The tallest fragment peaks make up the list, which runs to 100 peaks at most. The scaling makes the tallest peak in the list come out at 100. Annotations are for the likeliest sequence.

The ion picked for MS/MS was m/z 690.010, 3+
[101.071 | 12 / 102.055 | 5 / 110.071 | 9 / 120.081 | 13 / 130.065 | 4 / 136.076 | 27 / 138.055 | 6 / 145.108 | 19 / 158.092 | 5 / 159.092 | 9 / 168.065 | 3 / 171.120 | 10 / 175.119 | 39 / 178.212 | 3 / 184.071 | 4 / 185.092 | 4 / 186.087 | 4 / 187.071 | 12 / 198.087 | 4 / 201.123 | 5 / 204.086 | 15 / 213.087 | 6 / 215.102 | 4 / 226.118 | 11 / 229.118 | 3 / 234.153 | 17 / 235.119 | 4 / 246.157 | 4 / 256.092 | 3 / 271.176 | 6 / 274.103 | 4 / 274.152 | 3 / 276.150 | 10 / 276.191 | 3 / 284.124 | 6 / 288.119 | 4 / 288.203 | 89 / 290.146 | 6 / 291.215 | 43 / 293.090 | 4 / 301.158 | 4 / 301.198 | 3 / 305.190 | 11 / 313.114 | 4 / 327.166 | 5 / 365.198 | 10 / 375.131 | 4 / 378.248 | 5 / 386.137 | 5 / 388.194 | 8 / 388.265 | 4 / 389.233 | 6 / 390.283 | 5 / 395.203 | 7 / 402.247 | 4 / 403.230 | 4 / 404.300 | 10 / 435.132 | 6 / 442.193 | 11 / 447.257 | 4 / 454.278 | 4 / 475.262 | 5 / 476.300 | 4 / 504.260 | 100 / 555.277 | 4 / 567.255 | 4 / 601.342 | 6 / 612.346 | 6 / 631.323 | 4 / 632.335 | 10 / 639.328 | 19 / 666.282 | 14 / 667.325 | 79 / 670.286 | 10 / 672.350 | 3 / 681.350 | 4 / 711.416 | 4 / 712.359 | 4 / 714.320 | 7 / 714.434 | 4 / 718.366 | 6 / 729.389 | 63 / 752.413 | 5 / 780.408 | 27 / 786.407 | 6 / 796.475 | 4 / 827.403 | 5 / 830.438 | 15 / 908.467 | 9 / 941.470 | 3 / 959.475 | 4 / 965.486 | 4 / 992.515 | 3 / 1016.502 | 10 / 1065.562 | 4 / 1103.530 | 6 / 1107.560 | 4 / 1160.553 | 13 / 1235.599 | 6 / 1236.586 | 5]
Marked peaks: 175.119 y1; 288.203 y2; 403.230 y3; 632.335 y5; 729.389 y6; 365.198 y6++; 830.438 y7; 959.475 y8; 1016.502 y9; 1103.530 y10; 1160.553 y11; 276.150 b1; 389.233 b2; 504.260 b3; 667.325 b4; 780.408 b5; 908.467 b6; 965.486 b7; 158.092 y1-NH3; 271.176 y2-NH3; 712.359 y6-NH3; 941.470 y8-H2O; 639.328 a4; 752.413 a5; 186.087 int(QG); 187.071 int(GE); 201.123 int(LD-CO); 226.118 int(PQ); 229.118 int(LD); 256.092 int(SGE-H2O); 274.103 int(SGE); 288.119 int(GET); 327.166 int(TPQ); 442.193 int(PQTD); 555.277 int(PQTDI); 101.071 Q immonium; 102.055 E immonium; 136.076 Y immonium; 145.108 intact tag
Interpretation: (itraq4)-MLDYLQGSGETPQTDIR
Conf.: almost certain
Elemental formula: C85[13C]3H142N23[15N]O31S
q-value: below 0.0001
Source protein: Neutral alpha-glucosidase AB (Ganab, Q8BHN3)
Species: Mus musculus
Neutral mass: 2067.008 Da
Order not shown by the fragments: Q13-T14

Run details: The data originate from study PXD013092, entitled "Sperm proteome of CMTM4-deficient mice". Source species: Mus musculus. Sample conditions: material: sperm; itraq mix: Cmtm4 knockout and wild type. Protease used: trypsin. What were the spectra measured on? Q Exactive.